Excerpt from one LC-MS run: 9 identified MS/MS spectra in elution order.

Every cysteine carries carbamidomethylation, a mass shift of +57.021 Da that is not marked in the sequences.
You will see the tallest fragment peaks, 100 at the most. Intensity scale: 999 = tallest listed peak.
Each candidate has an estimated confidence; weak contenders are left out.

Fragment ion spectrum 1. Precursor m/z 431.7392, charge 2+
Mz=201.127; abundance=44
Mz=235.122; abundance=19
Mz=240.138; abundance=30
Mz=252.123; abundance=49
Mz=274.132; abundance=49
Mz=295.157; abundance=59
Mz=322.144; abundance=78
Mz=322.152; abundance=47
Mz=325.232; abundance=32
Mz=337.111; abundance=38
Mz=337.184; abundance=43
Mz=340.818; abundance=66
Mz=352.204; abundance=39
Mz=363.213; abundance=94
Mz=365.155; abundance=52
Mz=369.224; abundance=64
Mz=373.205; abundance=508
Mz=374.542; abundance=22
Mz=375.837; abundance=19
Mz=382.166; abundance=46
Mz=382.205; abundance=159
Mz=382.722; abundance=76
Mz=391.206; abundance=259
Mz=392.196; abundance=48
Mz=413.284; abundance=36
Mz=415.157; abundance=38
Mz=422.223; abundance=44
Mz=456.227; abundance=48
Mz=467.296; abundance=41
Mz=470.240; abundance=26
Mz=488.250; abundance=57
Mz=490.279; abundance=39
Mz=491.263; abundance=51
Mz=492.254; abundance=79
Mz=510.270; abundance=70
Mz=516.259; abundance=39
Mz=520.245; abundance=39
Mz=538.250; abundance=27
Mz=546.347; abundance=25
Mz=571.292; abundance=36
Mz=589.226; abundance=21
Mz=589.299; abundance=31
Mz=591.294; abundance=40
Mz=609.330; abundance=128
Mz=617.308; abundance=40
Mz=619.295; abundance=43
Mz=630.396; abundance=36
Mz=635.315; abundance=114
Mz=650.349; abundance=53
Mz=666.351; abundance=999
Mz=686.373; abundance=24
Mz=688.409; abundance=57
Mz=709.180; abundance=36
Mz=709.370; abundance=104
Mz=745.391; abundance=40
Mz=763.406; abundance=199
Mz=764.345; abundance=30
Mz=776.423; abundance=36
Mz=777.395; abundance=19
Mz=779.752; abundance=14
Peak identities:
373.205,y_3+
609.330,y_5+
666.351,y_6+
763.406,y_7+
382.205,y_7++
492.254,y_4-H2O+
745.391,y_7-H2O+
391.206,internal PGVH
Hits:
  VPGVHPEK - very strong, 99%

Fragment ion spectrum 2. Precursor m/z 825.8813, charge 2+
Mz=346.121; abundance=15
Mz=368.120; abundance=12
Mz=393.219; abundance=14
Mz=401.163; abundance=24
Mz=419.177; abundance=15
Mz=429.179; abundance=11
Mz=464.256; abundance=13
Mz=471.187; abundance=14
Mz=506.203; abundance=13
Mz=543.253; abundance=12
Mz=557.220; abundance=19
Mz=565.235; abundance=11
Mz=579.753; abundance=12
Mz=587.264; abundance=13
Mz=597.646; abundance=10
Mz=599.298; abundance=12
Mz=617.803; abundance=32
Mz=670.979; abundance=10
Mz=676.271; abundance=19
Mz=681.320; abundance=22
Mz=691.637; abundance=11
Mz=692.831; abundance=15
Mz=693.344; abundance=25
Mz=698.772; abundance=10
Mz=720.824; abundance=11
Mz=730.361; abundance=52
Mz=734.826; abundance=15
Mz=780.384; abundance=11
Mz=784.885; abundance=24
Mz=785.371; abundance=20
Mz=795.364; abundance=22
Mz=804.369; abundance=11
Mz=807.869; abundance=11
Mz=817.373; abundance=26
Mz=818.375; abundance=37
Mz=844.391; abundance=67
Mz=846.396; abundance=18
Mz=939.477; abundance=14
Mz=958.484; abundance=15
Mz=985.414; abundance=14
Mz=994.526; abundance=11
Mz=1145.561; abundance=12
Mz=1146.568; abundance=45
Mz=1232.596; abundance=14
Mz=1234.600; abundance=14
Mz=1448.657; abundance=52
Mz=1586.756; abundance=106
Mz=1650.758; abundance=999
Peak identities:
393.219,y_3+
464.256,y_4+
730.361,y_6+
844.391,y_7+
1145.561,y_10+
1232.596,y_11+
681.320,y_12++
1448.657,y_13+
419.177,b_4+
506.203,b_5+
939.477,y_8-H2O+
994.526,y_9-CH4SO+
401.163,b_4-H2O+
676.271,b_7-H2O+
817.373,prec-NH3++
1650.758,prec+
Hits:
  TTSESSTLNHEAVM(ox)K - very strong, 99%

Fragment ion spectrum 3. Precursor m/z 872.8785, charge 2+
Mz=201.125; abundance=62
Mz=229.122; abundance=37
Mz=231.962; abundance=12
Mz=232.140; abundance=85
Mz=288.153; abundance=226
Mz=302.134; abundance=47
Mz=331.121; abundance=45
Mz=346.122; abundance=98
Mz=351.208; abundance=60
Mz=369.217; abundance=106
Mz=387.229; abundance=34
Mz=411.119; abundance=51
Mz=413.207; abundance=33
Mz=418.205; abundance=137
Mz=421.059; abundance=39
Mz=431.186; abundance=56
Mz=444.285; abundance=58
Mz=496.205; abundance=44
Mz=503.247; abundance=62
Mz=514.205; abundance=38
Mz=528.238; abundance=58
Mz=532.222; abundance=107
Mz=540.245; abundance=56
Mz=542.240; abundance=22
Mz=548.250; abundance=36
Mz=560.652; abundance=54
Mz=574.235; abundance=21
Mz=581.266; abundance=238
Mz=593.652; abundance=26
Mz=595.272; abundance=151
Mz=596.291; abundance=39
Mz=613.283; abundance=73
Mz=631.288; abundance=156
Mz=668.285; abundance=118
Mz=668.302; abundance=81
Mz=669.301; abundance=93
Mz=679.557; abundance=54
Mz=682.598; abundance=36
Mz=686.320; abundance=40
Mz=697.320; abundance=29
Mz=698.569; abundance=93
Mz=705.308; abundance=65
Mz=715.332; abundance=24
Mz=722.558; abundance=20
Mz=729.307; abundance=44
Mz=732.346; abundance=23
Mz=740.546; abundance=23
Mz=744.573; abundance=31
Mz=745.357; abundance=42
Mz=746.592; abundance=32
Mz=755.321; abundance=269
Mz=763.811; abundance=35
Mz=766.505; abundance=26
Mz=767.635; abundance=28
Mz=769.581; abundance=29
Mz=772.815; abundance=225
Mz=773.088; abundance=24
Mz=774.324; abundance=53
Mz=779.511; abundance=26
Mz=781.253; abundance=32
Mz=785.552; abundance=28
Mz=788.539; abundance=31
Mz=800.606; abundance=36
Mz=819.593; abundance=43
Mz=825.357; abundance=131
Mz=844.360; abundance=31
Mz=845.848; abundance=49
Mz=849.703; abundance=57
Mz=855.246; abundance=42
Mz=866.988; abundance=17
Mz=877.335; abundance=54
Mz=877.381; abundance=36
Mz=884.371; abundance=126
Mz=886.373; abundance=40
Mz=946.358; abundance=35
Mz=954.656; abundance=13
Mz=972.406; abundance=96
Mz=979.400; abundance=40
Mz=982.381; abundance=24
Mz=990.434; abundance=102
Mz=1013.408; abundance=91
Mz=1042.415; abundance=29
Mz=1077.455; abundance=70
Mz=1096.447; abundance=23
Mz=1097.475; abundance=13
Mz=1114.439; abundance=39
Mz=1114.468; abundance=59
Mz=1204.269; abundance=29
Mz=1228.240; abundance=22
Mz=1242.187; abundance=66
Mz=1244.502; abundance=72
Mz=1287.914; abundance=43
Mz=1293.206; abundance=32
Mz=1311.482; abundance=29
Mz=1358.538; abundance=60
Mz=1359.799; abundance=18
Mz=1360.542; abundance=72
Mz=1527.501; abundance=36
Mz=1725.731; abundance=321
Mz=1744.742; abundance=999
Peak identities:
232.140,y_2+
418.205,y_4+
581.266,y_5+
668.302,y_6+
755.321,y_7+
884.371,y_8+
1013.408,y_9+
1114.468,y_10+
1358.538,y_12+
729.307,y_13++
772.815,y_14++
201.125,b_2+
288.153,b_3+
387.229,b_4+
631.288,b_6+
732.346,b_7+
990.434,b_9+
1077.455,b_10+
1096.447,y_10-H2O+
763.811,y_14-H2O++
369.217,b_4-H2O+
613.283,b_6-H2O+
972.406,b_9-H2O+
1744.742,prec+
302.134,internal SVD
346.122,internal DET
Hits:
  SLSVDETEESSYGEGR - very strong, 99%

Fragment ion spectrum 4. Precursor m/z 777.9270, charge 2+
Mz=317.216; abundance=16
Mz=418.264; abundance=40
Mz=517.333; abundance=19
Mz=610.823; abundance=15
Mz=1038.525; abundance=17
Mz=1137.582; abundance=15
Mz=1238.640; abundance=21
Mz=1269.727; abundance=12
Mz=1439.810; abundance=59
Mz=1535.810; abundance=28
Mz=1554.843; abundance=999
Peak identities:
317.216,y_3+
418.264,y_4+
517.333,y_5+
1269.727,y_11+
1439.810,y_13+
1038.525,b_9+
1137.582,b_10+
1238.640,b_11+
610.823,b_11-H2O++
1554.843,prec+
Hits:
  DVAPRQEIEVTLGK - strong, 90%

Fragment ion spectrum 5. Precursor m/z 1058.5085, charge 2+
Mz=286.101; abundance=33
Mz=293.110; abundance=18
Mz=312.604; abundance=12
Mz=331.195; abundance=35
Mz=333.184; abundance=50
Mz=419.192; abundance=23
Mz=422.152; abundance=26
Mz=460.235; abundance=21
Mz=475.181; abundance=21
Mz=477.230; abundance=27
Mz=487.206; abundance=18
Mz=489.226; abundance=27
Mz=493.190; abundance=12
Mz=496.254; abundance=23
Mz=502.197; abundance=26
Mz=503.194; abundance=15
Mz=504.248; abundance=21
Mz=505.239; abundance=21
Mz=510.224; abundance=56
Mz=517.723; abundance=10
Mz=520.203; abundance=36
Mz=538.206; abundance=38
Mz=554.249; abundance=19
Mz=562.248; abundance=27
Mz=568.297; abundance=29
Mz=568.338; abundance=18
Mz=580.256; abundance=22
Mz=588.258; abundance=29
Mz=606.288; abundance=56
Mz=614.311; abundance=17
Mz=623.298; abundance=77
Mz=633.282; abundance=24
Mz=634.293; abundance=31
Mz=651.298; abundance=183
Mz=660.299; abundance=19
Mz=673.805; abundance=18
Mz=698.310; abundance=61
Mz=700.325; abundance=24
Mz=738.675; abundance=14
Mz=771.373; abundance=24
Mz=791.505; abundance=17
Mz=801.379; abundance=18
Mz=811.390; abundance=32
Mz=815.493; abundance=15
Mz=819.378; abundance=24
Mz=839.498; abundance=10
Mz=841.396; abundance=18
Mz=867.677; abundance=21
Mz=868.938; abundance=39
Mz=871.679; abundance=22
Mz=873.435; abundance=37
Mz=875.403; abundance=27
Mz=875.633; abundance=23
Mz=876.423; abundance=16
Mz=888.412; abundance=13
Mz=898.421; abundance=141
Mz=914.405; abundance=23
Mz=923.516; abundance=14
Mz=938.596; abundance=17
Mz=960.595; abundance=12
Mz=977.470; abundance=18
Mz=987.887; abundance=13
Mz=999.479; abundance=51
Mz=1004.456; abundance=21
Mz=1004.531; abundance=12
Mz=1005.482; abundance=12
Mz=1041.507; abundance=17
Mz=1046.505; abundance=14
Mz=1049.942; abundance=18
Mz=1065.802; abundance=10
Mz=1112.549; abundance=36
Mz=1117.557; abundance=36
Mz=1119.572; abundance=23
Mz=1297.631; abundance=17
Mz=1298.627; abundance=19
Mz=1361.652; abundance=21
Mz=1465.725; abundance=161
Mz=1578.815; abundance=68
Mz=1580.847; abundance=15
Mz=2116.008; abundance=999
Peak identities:
333.184,y_3+
496.254,y_4+
698.310,y_6+
811.390,y_7+
898.421,y_8+
999.479,y_9+
1112.549,y_10+
1297.631,y_12+
1465.725,y_14+
1578.815,y_15+
868.938,y_17++
293.110,b_2+
538.206,b_5+
651.298,b_6+
819.378,b_8+
876.423,b_9+
1004.456,b_10+
1117.557,b_11+
520.203,b_5-H2O+
633.282,b_6-H2O+
801.379,b_8-H2O+
623.298,a_6+
2116.008,prec+
1298.627,y_12+ iso1
Hits:
  YESSALPAGQLTSLSDYASR - very strong, 99%

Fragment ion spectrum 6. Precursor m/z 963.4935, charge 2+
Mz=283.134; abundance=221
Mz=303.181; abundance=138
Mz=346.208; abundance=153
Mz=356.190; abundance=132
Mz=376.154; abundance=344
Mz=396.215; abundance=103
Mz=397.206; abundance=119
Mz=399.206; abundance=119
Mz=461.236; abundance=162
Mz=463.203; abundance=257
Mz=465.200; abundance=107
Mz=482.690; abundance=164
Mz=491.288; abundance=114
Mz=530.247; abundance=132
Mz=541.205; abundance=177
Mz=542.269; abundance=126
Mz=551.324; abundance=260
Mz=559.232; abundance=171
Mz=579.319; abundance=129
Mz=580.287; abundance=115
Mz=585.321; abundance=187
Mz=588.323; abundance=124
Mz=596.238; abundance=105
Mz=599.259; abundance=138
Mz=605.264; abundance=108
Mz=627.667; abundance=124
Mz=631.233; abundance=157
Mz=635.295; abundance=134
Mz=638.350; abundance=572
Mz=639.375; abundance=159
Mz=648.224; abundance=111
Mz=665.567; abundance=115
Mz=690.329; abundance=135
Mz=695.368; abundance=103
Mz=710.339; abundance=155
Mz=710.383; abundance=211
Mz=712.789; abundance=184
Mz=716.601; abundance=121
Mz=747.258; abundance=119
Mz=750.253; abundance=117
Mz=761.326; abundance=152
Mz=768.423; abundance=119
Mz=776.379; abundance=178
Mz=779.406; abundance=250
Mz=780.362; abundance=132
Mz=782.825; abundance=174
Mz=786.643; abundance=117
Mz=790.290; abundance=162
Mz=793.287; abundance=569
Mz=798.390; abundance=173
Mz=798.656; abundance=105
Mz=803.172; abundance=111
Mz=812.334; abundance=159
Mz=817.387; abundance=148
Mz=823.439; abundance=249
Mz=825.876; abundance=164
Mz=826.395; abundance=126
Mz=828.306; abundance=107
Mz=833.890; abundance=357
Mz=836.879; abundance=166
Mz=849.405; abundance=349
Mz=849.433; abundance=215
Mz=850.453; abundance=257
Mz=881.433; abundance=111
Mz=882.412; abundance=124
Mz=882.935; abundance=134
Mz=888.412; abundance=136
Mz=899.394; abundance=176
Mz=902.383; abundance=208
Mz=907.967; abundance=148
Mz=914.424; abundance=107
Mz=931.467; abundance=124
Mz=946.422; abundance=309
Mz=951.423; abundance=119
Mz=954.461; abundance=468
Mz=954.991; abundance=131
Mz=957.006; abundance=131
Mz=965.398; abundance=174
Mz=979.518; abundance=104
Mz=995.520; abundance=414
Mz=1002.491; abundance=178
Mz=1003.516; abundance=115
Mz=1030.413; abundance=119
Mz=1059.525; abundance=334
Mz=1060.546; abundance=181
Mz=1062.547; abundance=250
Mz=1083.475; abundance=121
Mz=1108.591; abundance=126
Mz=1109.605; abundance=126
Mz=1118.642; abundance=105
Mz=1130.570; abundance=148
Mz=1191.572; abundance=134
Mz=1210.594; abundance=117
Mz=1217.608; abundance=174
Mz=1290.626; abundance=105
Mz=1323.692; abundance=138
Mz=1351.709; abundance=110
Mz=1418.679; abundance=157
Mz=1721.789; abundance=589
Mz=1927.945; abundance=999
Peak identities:
303.181,y_3+
463.203,y_4+
690.329,y_6+
931.467,y_8+
1002.491,y_9+
1059.525,y_10+
1130.570,y_11+
1217.608,y_12+
283.134,b_3+
396.215,b_4+
638.350,b_6+
995.520,b_11+
1108.591,b_12+
491.288,b_5-H2O+
779.406,b_8-NH3+
849.433,b_9-H2O+
954.991,prec-NH3++
Hits:
  NPAILEASAGAIQNLCAGR - very strong, 99%

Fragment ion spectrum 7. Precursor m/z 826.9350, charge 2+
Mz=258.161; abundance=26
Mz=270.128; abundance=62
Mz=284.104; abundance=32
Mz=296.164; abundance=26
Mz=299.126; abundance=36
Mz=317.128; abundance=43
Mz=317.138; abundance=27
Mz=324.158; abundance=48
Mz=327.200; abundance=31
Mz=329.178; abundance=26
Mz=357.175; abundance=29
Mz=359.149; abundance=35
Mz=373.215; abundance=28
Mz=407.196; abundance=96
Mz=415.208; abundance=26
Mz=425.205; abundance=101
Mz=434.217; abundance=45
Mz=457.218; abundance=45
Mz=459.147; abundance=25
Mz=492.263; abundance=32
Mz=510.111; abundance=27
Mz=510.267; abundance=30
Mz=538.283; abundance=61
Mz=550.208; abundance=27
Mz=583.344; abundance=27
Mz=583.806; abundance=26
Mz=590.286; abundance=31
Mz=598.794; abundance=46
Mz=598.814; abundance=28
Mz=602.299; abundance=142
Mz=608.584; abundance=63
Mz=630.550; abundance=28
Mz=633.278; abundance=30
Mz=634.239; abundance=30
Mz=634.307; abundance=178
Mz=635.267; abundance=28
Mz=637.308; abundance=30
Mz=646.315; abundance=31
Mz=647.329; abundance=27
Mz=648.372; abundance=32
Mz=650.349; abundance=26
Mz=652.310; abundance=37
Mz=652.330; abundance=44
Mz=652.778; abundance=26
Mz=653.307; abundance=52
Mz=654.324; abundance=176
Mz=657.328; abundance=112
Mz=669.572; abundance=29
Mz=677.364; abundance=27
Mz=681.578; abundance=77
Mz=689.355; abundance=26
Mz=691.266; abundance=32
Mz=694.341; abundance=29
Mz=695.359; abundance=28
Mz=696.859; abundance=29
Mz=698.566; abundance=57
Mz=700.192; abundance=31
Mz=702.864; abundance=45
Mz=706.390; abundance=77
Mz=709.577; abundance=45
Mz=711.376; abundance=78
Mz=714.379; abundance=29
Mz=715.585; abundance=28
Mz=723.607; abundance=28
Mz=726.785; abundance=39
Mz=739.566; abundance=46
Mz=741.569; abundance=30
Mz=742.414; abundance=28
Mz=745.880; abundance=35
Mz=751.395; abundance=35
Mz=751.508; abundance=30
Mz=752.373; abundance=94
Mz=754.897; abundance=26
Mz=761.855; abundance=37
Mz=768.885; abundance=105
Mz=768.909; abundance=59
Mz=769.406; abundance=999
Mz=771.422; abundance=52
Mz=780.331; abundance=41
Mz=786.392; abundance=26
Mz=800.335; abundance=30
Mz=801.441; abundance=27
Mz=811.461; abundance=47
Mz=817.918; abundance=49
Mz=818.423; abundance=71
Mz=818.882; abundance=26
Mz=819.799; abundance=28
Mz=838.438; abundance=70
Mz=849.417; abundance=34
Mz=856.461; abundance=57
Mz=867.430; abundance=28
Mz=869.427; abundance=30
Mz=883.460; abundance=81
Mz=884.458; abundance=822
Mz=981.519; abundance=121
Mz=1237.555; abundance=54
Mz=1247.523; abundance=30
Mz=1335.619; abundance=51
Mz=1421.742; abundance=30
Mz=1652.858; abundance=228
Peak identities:
769.406,y_7+
883.460,y_8+
457.218,b_4+
657.328,b_6+
884.458,b_8+
981.519,b_9+
1421.742,b_13+
711.376,b_13++
327.200,y_3-H2O+
751.395,y_7-H2O+
752.373,y_7-NH3+
867.430,b_8-NH3+
434.217,b_8-NH3++
646.315,b_12-NH3++
702.864,b_13-NH3++
856.461,a_8+
817.918,prec-H2O++
818.423,prec-NH3++
1652.858,prec+
425.205,internal PPET
538.283,internal PPETL
652.330,internal PPETLN
Hits:
  YHGVSLLNPPETLNV - strong, 90%

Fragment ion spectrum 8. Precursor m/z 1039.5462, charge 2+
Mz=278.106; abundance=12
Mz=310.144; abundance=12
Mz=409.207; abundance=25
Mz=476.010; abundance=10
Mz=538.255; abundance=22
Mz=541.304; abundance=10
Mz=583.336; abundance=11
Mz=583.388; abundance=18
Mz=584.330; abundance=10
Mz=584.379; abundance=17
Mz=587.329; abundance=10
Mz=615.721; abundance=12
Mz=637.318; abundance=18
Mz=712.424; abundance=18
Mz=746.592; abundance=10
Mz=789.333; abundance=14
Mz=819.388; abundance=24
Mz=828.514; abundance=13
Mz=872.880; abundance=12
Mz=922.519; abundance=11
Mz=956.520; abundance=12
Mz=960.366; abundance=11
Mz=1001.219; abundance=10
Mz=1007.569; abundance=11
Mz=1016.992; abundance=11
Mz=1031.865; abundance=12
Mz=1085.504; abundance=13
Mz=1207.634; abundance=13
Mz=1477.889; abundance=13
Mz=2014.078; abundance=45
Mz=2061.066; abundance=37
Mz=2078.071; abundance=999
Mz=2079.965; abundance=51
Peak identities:
409.207,y_3+
538.255,y_4+
637.318,y_5+
712.424,b_6+
2078.071,prec+
Hits:
  LKLEVELGNM(ox)QGLVEDFK - strong, 90%

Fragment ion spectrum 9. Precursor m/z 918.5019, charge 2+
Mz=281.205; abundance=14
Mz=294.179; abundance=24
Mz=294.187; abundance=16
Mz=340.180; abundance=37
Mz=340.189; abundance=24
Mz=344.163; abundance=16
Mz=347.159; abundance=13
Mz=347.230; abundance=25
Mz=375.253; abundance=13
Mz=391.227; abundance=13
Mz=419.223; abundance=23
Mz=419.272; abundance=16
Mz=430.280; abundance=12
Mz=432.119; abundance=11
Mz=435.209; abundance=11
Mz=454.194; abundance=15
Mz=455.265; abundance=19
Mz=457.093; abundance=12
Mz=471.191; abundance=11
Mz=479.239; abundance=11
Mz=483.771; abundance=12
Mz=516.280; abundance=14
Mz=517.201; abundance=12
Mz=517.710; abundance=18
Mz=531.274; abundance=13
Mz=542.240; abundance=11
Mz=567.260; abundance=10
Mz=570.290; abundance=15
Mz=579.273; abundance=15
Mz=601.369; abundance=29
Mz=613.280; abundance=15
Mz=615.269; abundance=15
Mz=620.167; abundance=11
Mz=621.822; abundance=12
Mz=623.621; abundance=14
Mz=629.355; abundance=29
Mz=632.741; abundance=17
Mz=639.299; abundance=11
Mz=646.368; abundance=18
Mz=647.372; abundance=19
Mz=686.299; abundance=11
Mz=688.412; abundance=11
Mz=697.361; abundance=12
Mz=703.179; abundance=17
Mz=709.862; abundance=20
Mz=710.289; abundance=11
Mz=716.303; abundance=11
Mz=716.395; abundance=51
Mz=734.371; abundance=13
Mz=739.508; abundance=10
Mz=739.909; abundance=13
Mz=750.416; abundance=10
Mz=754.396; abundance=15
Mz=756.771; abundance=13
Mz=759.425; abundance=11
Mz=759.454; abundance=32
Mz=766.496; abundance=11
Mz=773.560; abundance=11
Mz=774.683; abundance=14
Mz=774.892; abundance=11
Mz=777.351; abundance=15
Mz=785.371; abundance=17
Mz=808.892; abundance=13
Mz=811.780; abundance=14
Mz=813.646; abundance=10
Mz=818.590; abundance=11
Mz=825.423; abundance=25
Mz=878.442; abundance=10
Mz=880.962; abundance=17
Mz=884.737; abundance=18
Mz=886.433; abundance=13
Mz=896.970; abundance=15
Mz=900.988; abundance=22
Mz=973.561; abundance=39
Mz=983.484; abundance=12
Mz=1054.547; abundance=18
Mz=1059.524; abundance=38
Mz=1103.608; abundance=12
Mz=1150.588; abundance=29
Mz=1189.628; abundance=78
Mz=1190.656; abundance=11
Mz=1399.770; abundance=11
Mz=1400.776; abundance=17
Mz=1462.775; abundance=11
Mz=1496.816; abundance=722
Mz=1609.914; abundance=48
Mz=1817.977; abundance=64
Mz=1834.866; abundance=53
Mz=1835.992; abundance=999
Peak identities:
347.230,y_3+
646.368,y_6+
759.454,y_7+
973.561,y_9+
1189.628,y_11+
1399.770,y_13+
1496.816,y_14+
1609.914,y_15+
340.189,b_3+
647.372,b_6+
739.909,y_14-H2O++
419.223,b_4-H2O+
516.280,b_5-H2O+
629.355,b_6-H2O+
716.395,b_7-H2O+
1059.524,b_10-H2O+
1835.992,prec+
639.299,internal PPLSED
1400.776,y_13+ iso1
Hits:
  EPLPPLSEDVLLDALSK - very strong, 99%

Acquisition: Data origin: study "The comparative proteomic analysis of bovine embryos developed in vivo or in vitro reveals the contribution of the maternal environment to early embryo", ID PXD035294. The biological material was derived from Bos taurus. The study compares the proteome of bovine embryos developed in vivo (recovered from superovulated, inseminated donors) with embryos produced in vitro, to assess the maternal contribution to early development. Pools of 4 grade-1 embryos at five stages (4-6 cell, 8-12 cell, morula, compact morula, blastocyst) were analysed by label-free quantitative nanoLC-MS/MS, with 3-4 pools per origin and stage. The sample: material: pool of 4 embryos; time: blastocyst. The digest was prepared with trypsin. Run on timsTOF.